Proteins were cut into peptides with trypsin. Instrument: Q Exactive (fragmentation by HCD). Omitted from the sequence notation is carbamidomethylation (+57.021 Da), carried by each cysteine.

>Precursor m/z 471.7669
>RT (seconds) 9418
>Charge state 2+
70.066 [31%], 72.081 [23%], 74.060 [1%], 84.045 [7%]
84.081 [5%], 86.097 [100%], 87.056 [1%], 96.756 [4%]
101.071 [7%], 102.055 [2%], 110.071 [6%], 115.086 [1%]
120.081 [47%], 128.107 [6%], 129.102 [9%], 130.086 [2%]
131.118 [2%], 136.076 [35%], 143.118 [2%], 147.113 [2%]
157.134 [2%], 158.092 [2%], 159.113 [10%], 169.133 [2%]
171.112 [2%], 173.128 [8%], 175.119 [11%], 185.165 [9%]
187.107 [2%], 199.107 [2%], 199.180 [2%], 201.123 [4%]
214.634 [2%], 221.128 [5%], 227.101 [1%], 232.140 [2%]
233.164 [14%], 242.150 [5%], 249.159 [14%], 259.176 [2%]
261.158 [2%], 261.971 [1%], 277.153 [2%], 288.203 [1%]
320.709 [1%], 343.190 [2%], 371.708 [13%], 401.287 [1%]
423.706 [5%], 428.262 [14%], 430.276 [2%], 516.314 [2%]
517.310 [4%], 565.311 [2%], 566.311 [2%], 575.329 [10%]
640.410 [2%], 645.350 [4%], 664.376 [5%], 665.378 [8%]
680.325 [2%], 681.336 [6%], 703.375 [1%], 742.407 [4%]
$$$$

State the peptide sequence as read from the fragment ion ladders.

For precursor m/z 471.7669 and charge 2+: neutral mass 941.519 Da.

The y series goes from the C-terminus, and its starting value is water plus a proton (19.018):
y1 175.119: +156.101 = R
y2 288.203: +113.084 = L/I
y3 401.287: +113.084 = L/I
y4 516.314: +115.027 = D
y5 645.350: +129.036 = E
y6 742.407: +97.057 = P
The last y ion falls 200.12 short of MH+, which corresponds to a gap that may be L/I + S, or T + V (this step gives no order)

That gives <200.12>PEDLLR; these steps do not settle the rest. L = Leu or Ile.

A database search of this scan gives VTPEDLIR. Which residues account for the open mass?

Gap 200.12 -> VT (200.116)
Peptide mass: 941.518 Da (calculated).

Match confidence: almost certain
What each peak is: y1 at 175.119; y2 at 288.203; y3 at 401.287; y4 at 516.314; y5 at 645.350; y6 at 742.407; y6^2+ at 371.708; b2 at 201.123; y1-17 at 158.092; a2 at 173.128; int(TP-28) at 171.112; int(TP) at 199.107; int(PE) at 227.101; imm(P) at 70.066; imm(V) at 72.081; imm(T) at 74.060; imm(E-18) at 84.045; imm(L/I) at 86.097; imm(E) at 102.055